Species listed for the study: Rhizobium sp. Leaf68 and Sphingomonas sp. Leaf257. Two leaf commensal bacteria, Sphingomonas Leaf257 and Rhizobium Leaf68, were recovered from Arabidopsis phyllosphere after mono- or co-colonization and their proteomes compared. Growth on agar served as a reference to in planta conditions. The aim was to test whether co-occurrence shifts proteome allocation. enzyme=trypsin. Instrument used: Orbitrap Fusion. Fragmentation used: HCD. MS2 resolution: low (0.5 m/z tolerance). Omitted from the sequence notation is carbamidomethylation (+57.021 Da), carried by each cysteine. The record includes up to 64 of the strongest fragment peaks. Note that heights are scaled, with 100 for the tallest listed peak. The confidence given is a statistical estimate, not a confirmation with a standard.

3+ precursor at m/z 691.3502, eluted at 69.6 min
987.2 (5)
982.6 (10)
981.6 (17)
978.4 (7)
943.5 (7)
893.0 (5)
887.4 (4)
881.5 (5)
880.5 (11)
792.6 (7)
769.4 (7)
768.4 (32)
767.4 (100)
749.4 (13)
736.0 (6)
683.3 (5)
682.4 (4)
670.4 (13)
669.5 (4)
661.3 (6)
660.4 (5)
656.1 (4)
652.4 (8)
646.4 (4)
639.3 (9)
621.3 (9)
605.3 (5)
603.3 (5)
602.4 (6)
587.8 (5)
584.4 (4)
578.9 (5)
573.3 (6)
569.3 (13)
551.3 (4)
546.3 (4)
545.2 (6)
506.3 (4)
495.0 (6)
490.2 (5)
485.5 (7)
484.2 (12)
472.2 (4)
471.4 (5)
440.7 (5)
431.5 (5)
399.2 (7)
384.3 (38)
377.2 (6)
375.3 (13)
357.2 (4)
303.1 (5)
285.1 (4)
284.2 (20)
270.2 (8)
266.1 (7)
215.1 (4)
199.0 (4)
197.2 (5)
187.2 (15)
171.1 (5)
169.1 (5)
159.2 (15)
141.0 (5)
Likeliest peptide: VSTSNLCSEITLPTGIDHK
Match confidence: secure
Modifications: only the fixed ones
Monoisotopic mass: 2071.0256 Da
Backbone bonds with an ion: 15 of 18
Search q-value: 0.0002
Observed mass: 2071.029 Da
Stretches of unproven order: S8-E9, G15-I16, H18-K19
Peak assignments:
767.4 y7
384.3 y7^2
768.4 y7 13C
284.2 y2
981.6 y9
159.2 a2
187.2 b2
569.3 y5
670.4 y6
749.4 y7-H2O
375.3 b4
880.5 y8
982.6 y9 13C
270.2 b3-H2O
652.4 y6-H2O
266.1 y2-H2O
792.6 y14^2
978.4 b9
399.2 y3
943.5 y17^2
602.4 b6
736.0 y13^2
893.0 y16^2
169.1 b2-H2O
987.2 y18^2
881.5 y8 13C
656.1 y12^2
551.3 y5-H2O
357.2 b4-H2O
584.4 b6-H2O